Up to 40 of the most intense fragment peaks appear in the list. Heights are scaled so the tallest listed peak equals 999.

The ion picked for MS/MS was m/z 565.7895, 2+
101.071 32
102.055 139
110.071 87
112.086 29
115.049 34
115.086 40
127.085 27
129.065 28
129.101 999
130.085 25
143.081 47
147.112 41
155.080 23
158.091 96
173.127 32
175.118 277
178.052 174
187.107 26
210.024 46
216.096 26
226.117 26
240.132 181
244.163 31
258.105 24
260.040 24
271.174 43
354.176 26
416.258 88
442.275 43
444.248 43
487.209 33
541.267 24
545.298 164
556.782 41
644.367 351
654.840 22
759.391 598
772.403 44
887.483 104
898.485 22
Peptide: GGEKDVEQIR [high]
Elemental formula: C46H79N15O18
Monoisotopic mass: 1129.5728 Da
Error: -7.3 ppm
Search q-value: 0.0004
Observed mass: 1129.564 Da
Assigned peaks: 759.391 [y6] | 644.367 [y5] | 175.118 [y1] | 545.298 [y4] | 102.055 [immonium E] | 887.483 [y7] | 158.091 [y1-NH3] | 416.258 [y3] | 271.174 [y2-NH3] | 444.248 [y7^2] | 556.782 [p-H2O^2] | 115.049 [b2] | 487.209 [b5] | 101.071 [immonium Q] | 112.086 [immonium R-NH3] | 216.096 [a3] | 354.176 [b4-H2O] | 258.105 [int. EQ]

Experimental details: The sample derives from Streptomyces coelicolor A3(2). YEME cultures treated with 0.25 µg/ml tetracycline for 2 h; 70S ribosomes purified by sucrose gradient, urea denatured, reduced, alkylated, trypsin digested, C18 cleaned; nanoLC C18 100 min gradient, Q Exactive HCD, label-free quantification in MaxQuant. Sample conditions: strain: A3(2); material: 70S ribosome fraction; genotype: wblC deletion mutant; treatment: tetracycline; dose: 0.25 µg/ml; time: 2 h. enzyme=trypsin. Fragmentation by HCD; spectra measured on Q Exactive.